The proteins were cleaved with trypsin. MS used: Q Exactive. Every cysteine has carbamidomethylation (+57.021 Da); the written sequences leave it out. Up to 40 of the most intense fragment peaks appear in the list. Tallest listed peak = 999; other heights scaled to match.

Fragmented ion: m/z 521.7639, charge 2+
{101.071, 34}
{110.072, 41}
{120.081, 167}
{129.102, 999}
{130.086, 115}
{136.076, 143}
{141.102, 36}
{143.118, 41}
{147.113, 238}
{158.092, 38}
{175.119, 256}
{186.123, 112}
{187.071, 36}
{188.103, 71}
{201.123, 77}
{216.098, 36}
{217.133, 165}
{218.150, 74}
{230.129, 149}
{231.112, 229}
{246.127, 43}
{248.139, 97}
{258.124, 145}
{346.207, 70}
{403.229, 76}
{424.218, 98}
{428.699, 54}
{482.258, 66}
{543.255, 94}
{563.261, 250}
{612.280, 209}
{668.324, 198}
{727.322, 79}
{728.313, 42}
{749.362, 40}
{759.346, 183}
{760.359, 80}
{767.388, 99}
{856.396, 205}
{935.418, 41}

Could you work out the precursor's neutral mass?
Computed: 1041.513 Da. Method: (m/z − 1.00728) × 2.

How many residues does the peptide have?
9 residues.

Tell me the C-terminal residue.
Lysine (K)

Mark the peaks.
147.113: y1+ +K
218.150: y2+ +A
482.258: y4+ +YT
668.324: y6+ +GE
767.388: y7+ +V
129.102: y1-H2O+
130.086: y1-NH3+
201.123: y2-NH3+
258.124: b2-H2O+
543.255: b5-H2O+
101.071: a1+
248.139: a2+
120.081: F immonium
136.076: Y immonium

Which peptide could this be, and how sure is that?
QFVGEYTAK
Confidence: 99%

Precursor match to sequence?
Referenced to the computed m/z of 521.7638, the error is +0.1 ppm.

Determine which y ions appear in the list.
y1, y2, y4, y6 and y7.